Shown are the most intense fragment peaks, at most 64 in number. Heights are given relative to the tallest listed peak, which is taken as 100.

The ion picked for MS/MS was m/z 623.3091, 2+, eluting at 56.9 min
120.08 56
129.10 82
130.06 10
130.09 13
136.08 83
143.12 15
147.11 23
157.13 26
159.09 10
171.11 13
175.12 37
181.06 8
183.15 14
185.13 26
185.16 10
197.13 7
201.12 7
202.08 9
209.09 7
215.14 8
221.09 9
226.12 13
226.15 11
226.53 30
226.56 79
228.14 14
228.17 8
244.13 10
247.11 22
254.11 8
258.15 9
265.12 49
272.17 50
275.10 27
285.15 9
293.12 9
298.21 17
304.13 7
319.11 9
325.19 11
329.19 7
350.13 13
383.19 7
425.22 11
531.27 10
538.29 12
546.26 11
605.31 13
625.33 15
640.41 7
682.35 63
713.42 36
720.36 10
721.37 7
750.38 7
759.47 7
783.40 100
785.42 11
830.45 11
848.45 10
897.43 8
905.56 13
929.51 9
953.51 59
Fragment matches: y7 783.40, Y immonium 136.08, y6 682.35, y9 953.51, a2 265.12, y1 175.12, b2-H2O 275.10, y5 625.33, b3 350.13, y4 538.29, y3 425.22, b5-H2O 546.26, b2 293.12, GSL internal 258.15, y7-H2O^2+ 383.19
Top hit: EYGLTGSLYSR [0.99]
PTMs: none; Explained intensity: 38%; Bonds covered: 8 of 10; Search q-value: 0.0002; Protein match: L-glutamate gamma-semialdehyde dehydrogenase (Ferpe_1995, H9UEV0); Taxon: Fervidobacterium pennivorans; Measured neutral mass: 1244.604 Da; Cleavage: one end was not made by the enzyme; Order not shown by the fragments: E1-Y2, Y9-S10

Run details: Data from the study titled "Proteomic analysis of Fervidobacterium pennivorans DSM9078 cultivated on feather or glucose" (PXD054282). Sample: Fervidobacterium pennivorans DSM 9078. The sample: strain: DSM 9078; genome: CP003260. Protease used: trypsin. Instrument of acquisition: Orbitrap Exploris 480.